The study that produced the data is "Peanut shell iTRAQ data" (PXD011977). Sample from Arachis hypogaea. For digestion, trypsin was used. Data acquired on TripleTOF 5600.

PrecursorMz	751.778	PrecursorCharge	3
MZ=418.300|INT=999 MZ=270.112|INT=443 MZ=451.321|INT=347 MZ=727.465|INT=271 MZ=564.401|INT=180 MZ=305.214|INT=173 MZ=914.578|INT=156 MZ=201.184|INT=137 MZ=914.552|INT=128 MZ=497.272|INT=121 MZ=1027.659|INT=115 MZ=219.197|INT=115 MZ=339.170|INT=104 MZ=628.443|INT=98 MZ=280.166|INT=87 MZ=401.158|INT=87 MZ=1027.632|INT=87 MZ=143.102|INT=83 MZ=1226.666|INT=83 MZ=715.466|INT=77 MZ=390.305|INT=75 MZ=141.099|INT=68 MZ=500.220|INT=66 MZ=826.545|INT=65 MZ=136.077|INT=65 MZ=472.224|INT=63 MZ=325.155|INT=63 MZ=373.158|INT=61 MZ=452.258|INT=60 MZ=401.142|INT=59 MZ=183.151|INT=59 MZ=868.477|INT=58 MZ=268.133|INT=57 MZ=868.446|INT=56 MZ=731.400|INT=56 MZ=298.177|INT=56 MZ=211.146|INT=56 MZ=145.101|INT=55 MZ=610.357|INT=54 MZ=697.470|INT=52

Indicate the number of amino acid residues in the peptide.
15 residues.

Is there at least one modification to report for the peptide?
Yes. Mods: an iTRAQ 8-plex tag on the N-terminus and an iTRAQ 8-plex tag on K15.

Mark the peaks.
418.30  b1
451.32  y1
727.47  y3
564.40  y2
305.21  cleaved tag
914.55  b6
497.27  int. PLSAQ
628.44  b3
280.17  int. PLS-H2O
1027.63  b7
1226.67  y8
715.47  b4
390.31  a1
500.22  int. PGDMV
826.55  y4
136.08  Imm-Y
183.15  int. PL-CO
298.18  int. PLS
211.15  int. PL
610.36  int. PLSAQL

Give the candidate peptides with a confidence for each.
[iTRAQ8plex]-IPLSAQLPGDMVYIK[iTRAQ8plex]
How sure: very high

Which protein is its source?
Photosynthesis system II assembly factor Ycf48/Hcf136-like domain-containing protein (Ahy_B03g067815, A0A445A7Z3), residues 192 to 206 (not unique: other genes encoding it, 1).

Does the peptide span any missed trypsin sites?
No missed cleavages.